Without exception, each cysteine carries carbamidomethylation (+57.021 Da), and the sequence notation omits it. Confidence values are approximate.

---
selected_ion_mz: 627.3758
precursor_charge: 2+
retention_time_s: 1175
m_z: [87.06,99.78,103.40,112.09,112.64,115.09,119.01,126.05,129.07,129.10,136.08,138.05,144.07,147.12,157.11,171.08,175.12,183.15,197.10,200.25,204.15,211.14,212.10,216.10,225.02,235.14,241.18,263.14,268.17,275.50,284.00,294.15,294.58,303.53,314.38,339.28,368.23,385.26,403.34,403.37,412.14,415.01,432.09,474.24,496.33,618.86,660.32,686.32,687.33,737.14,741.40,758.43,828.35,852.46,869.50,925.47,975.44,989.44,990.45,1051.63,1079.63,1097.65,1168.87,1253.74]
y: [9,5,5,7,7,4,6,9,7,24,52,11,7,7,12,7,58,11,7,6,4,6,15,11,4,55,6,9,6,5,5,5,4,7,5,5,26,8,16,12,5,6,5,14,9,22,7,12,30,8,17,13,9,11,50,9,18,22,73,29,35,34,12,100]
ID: RGQSQIAKPIR (90%)
Calculated monoisotopic mass: 1252.7364 Da; Precursor error: +0.5 ppm; Bond coverage: 4 of 10; Species: Schistosoma mansoni; Neutral mass: 1252.737 Da
Interpreted peaks:
parent 1253.74
y1 175.12
b8 869.50
b10 1079.63
y10 1097.65
a10 1051.63
y3-NH3 368.23
parent-NH3^2 618.86
b7 741.40
y1-H2O 157.11
b8-NH3 852.46
y4-NH3 496.33
y3 385.26
immonium R-NH3 112.09
b2-NH3 197.10

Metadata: Taxon: Schistosoma mansoni. Experimental condition: material: esophageal fragment; time: adult, 45 days after mouse infection. The digesting enzyme was trypsin.